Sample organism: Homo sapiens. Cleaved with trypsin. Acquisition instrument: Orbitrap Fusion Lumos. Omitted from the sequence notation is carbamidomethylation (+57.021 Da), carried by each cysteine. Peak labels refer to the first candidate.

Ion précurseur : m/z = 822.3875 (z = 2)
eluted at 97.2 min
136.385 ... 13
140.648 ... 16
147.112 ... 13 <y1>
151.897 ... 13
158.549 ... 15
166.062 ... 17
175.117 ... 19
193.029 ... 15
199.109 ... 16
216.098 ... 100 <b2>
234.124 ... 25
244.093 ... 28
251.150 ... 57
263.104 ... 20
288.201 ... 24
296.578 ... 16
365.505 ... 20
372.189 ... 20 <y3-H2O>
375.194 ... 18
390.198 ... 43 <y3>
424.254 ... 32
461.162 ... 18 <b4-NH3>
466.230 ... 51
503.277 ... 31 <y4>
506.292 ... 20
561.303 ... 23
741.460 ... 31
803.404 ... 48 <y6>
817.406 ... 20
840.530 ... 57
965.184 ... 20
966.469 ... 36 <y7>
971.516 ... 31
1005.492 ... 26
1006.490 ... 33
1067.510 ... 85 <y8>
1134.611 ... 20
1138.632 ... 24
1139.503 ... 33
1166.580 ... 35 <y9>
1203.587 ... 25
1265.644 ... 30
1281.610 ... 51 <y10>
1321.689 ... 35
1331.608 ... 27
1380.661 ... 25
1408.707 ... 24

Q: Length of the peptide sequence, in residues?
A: Peptide length = 13 residues.

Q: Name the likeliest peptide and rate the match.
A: TNFDVTYNWIQDK
Confidence: 99%

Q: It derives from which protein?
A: Endoplasmic reticulum resident protein 44 (ERP44, Q9BS26), residues 228 to 240.

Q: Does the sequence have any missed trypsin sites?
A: No site was missed.

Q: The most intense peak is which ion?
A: At m/z 216.098: b2, corresponding to the first 2 residues (TN), charge 1+.